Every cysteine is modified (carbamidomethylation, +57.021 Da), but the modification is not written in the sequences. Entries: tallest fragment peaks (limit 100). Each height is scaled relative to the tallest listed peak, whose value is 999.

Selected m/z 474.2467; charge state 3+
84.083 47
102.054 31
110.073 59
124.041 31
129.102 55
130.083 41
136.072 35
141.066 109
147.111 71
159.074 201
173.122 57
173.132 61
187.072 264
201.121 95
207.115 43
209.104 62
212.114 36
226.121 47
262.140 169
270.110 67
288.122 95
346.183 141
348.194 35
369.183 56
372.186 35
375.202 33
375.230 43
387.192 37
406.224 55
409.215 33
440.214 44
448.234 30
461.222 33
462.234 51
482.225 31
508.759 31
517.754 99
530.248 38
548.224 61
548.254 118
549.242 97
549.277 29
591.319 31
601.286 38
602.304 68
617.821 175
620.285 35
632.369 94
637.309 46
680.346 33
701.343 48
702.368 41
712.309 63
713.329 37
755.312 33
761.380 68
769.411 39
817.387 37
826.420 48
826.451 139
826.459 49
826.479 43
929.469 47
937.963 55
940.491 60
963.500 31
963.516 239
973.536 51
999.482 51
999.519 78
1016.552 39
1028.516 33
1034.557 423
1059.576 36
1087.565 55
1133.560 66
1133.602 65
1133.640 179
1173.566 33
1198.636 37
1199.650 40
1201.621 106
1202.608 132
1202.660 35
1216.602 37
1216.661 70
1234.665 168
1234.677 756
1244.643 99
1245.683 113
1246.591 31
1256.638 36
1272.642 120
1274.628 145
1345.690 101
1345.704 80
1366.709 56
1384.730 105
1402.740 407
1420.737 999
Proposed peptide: GETVAHGHGTVLDK (99%)
Chemical formula: C60H97N19O21
Precursor error: +5.4 ppm
Bond coverage: 10 of 13
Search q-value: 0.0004
Order not shown by the fragments: G1-E2, G9-V11
Peaks accounted for: 84.083 immonium K-17, 102.054 immonium E, 110.073 immonium H, 129.102 y1-18, 130.083 y1-17, 147.111 y1, 159.074 a2, 187.072 b2, 262.140 y2, 270.110 b3-18, 288.122 b3, 369.183 b4-18, 375.230 y3, 387.192 b4, 409.215 internal TVAH, 440.214 b5-18, 508.759 y10-18^2, 617.821 y12^2, 632.369 y6, 769.411 y7, 826.451 y8, 963.500 y9, 1016.552 y10-18, 1028.516 b11-18, 1034.557 y10, 1133.602 y11, 1216.661 y12-18, 1234.665 y12, 1256.638 b13-18, 1274.628 b13, 1345.690 y13-18, 1420.737 parent

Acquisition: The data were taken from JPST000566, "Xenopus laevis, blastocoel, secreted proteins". The sample analysed here came from Xenopus laevis. For digestion, trypsin was used.